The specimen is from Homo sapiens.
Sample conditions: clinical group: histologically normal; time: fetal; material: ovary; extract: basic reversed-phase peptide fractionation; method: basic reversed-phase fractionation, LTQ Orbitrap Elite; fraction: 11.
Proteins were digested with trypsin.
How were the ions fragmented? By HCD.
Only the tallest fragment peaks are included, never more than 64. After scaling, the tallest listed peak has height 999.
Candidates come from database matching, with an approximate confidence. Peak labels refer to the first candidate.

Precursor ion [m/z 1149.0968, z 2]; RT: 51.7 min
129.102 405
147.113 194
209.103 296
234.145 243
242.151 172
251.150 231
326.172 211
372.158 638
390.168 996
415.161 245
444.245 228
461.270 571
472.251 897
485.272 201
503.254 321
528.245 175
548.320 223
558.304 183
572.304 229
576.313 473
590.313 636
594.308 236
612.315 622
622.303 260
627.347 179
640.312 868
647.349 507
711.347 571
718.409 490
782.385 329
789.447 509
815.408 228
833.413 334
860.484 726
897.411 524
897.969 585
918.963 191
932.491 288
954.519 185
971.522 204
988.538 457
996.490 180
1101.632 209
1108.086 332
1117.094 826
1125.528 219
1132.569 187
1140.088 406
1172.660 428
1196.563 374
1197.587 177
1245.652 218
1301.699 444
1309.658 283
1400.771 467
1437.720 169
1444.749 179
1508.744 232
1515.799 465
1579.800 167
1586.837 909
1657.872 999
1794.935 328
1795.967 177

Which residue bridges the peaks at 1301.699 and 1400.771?
The separation is 99.072, consistent with valine (V) at residue mass 99.068.

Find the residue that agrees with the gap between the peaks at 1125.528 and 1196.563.
The gap comes to 71.035. The residue that fits is alanine (A), residue mass 71.037.

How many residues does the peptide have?
21 residues.

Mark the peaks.
1657.872: y16, 390.168: b3, 1586.837: y15, 640.312: b5, 1117.094: prec-CH4SO^2, 860.484: y8, 372.158: b3-H2O, 590.313: y5, 612.315: a5, 897.969: y17^2, 711.347: b6, 461.270: y4, 897.411: b8, 789.447: y7, 647.349: b6-CH4SO, 718.409: y6, 576.313: b5-CH4SO, 1400.771: y13, 1515.799: y14, 988.538: y9, 1301.699: y12, 1172.660: y11, 1140.088: prec-H2O^2, 129.102: y1-H2O, 1196.563: b11, 833.413: b8-CH4SO, 782.385: b7, 1794.935: y17, 503.254: b4, 209.103: internal-HA, 1309.658: b12, 622.303: b5-H2O, 234.145: y2, 1508.744: b14, 251.150: internal-LH, 572.304: y5-H2O, 444.245: y4-NH3, 1125.528: b10, 1245.652: b12-CH4SO, 326.172: b3-CH4SO, 1101.632: y10, 971.522: y9-NH3, 485.272: internal-KEQV, 147.113: y1, 918.963: b17^2, 1132.569: b11-CH4SO, 954.519: y18^2, 996.490: b9, 1444.749: b14-CH4SO, 242.151: internal-LQ, 1437.720: b13

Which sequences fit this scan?
#1 ELM[Oxidation]LHAADVEALQAAKEQVSK, very strong, 99%